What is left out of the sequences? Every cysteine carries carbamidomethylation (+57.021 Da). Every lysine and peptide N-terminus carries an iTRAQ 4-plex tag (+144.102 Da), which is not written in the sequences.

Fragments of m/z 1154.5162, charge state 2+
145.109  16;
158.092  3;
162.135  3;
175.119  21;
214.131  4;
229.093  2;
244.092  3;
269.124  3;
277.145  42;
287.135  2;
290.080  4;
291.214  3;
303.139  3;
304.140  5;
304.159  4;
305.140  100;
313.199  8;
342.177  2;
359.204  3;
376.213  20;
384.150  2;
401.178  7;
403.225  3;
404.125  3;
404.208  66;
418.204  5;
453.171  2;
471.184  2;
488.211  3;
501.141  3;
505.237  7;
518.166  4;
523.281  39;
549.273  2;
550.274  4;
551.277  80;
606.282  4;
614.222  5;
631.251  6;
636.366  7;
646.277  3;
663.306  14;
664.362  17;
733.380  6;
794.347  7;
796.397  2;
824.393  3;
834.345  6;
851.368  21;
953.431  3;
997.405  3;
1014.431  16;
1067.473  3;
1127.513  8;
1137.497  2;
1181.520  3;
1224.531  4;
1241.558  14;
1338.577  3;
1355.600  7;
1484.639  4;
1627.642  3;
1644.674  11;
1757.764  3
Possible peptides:
1. CVFICENNLYGMGTSNER - 99%
PTMs: only the fixed ones; Molecular formula: C93[13C]3H150N27[15N]O32S3; Calculated mass: 2307.0204 Da; Error: -1.1 ppm; Observed mass: 2307.018 Da; Residues whose order the peaks leave open: none
Fragment annotation: {"tag ion": 145.109, "y1-NH3": 158.092, "y1": 175.119, "internal NN": 229.093, "internal EN": 244.092, "a1": 277.145, "y2-NH3": 287.135, "internal CE": 290.080, "y2": 304.159, "b1": 305.140, "internal NNL": 342.177, "a2": 376.213, "y3-NH3": 401.178, "internal CEN": 404.125, "b2": 404.208, "y3": 418.204, "y4-NH3": 488.211, "y4": 505.237, "internal CENN": 518.166, "a3": 523.281, "b3": 551.277, "y5": 606.282, "a4": 636.366, "y6-NH3": 646.277, "y6": 663.306, "b4": 664.362, "y7": 794.347, "a5": 796.397, "b5": 824.393, "y8-NH3": 834.345, "y8": 851.368, "b6": 953.431, "y9-NH3": 997.405, "y9": 1014.431, "b7": 1067.473, "y10": 1127.513, "b8": 1181.520, "y11-NH3": 1224.531, "y11": 1241.558, "y12-NH3": 1338.577, "y12": 1355.600, "y13": 1484.639, "y14-NH3": 1627.642, "y14": 1644.674, "y15": 1757.764}

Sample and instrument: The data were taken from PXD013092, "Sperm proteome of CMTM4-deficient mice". The biological material was derived from Mus musculus. The sample: material: sperm; itraq mix: Cmtm4 knockout and wild type. The protein sample was treated with trypsin for digestion. Acquisition was done on Q Exactive.